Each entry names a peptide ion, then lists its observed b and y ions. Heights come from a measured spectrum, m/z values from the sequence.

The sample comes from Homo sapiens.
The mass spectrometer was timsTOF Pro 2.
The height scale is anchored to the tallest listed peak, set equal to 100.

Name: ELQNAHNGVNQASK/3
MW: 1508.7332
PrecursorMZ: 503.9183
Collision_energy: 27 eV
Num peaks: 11
477.741 63 y9^2
482.236 84 b9^2
513.260 94 y10^2
547.283 64 y5
570.281 100 y11^2
634.311 78 y12^2
646.352 56 y6
703.373 25 y7
817.416 24 y8
954.475 66 y9
1025.512 37 y10

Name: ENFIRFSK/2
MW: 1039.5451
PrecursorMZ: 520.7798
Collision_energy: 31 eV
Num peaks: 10
234.145 20 y2
381.213 26 y3
391.161 53 b3
537.314 80 y4
650.398 29 y5
660.346 22 b5
797.467 100 y6
807.415 31 b6
894.447 41 b7
911.510 45 y7

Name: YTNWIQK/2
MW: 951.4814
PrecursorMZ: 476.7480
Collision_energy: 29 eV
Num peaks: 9
275.171 49 y2
379.161 69 b3
388.255 49 y3
565.241 39 b4
574.335 33 y4
678.325 70 b5
688.378 98 y5
789.425 100 y6
806.383 39 b6

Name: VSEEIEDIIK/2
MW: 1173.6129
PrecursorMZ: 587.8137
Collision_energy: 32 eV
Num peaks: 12
373.281 28 y3
445.193 21 b4
488.308 60 y4
558.277 13 b5
617.350 61 y5
687.320 12 b6
730.435 72 y6
802.346 19 b7
859.477 100 y7
915.431 4 b8
988.520 61 y8
1075.552 44 y9

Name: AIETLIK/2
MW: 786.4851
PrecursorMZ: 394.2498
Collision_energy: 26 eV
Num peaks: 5
260.197 27 y2
373.281 18 y3
474.329 18 y4
603.371 100 y5
716.455 16 y6

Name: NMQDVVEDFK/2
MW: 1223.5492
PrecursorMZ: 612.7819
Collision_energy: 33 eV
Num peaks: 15
246.091 6 b2
294.181 19 y2
374.149 13 b3
409.208 36 y3
489.176 31 b4
538.251 54 y4
588.245 9 b5
637.319 61 y5
687.313 3 b6
736.388 30 y6
816.356 3 b7
851.415 100 y7
931.383 5 b8
979.473 67 y8
1110.514 4 y9

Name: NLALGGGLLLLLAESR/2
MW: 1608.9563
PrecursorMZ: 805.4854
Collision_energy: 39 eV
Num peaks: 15
228.134 46 b2
299.171 70 b3
462.231 66 y4
575.315 53 y5
688.399 64 y6
696.404 29 b8
801.483 53 y7
809.488 70 b9
914.567 100 y8
922.572 84 b10
1035.656 23 b11
1141.694 46 y11
1198.715 96 y12
1311.799 40 y13
1382.837 55 y14

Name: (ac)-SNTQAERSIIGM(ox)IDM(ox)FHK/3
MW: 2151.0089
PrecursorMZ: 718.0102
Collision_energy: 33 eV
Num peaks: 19
403.697 56 y6^2
431.240 72 y3
473.199 66 b4
477.215 41 y7^2
505.725 78 y8^2
562.267 80 y9^2
693.302 57 y5
804.897 66 y13^2
806.387 53 y6
829.380 31 b7
840.416 100 y14^2
904.445 74 y15^2
916.412 45 b8
954.969 63 y16^2
1010.443 40 y8
1029.496 12 b9
1123.527 58 y9
1142.580 28 b10
1199.601 55 b11